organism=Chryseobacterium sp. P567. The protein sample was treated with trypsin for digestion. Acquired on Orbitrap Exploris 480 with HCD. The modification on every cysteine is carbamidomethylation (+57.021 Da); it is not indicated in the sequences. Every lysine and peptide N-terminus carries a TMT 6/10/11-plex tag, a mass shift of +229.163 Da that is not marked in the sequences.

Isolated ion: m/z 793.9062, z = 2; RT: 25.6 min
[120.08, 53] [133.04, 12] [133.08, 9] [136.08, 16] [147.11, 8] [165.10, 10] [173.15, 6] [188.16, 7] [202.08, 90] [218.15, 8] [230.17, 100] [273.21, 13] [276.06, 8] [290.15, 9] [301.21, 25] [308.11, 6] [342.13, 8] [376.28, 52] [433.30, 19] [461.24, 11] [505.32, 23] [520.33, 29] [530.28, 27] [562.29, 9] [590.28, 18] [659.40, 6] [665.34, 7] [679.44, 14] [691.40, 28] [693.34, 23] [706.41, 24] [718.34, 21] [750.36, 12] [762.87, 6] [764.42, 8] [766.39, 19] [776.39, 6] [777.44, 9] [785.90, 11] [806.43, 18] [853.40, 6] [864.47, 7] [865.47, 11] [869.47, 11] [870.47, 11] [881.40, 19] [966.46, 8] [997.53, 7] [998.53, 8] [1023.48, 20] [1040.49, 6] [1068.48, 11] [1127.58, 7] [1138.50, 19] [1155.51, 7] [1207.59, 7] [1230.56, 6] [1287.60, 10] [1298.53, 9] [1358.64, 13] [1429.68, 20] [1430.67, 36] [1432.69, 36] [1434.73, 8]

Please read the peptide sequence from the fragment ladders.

Precursor m/z 793.9062, charge 2+, neutral mass 1585.798 Da.

Starting from water plus a proton (19.018), the y series reads from the C-terminus:
y1 376.28: +357.26 = K(+229.16)
y2 433.30: +57.02 = G
y3 520.33: +87.03 = S
y4 706.41: +186.08 = W
y5 869.47: +163.06 = Y
y6 997.53: +128.06 = Q
MH+ - last y ion: 589.28 = an unresolved gap

The b-ion series, read from the N-terminus, with a start of 1.007 (one proton):
b1 301.21: +300.20 = A with the terminal +229.16
b2 461.24: +160.03 = C(+57.02)
b3 590.28: +129.04 = E
b4 718.34: +128.06 = Q
b5 881.40: +163.06 = Y

The spectrum matches ACEQYWSGK, whose calculated mass is 1585.796 Da.

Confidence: almost certain
Peaks accounted for: [(133.04, "Imm-C(cam)"), (136.08, "Imm-Y"), (230.17, "cleaved tag"), (273.21, "a1"), (301.21, "b1"), (376.28, "y1"), (433.30, "y2"), (461.24, "b2"), (520.33, "y3"), (562.29, "a3"), (590.28, "b3"), (706.41, "y4"), (718.34, "b4"), (853.40, "a5"), (869.47, "y5"), (870.47, "y5 isotope"), (881.40, "b5"), (997.53, "y6"), (998.53, "y6 isotope")]